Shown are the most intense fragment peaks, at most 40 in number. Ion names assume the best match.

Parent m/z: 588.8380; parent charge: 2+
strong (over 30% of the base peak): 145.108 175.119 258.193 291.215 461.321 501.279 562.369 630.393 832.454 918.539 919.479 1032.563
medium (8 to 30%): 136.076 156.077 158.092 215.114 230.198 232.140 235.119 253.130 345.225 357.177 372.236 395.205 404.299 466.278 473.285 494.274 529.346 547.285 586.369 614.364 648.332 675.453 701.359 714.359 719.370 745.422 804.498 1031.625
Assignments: 175.119 y1; 232.140 y2; 529.346 y5; 630.393 y6; 745.422 y7; 919.479 y9; 258.193 b1; 345.225 b2; 547.285 b4; 648.332 b5; 719.370 b6; 832.454 b7; 158.092 y1-NH3; 215.114 y2-NH3; 701.359 b6-H2O; 230.198 a1; 145.108 cleaved tag
Best hit: (itraq4)-LSSDTALLGR
ID confidence: high
Modified residues: an iTRAQ 4-plex tag on the N-terminus | Chemical formula: C47[13C]3H89N14[15N]O17 | Intensity explained: 44% | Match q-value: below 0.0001 | From protein: ATP-binding cassette sub-family B member 10, mitochondrial (Abcb10, Q9JI39) | Taxon: Mus musculus | Stretches of unproven order: none

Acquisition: Species of origin: Mus musculus. Conditions of this sample: material: sperm; itraq mix: Cmtm4 knockout and wild type. enzyme=trypsin. What were the spectra measured on? Q Exactive.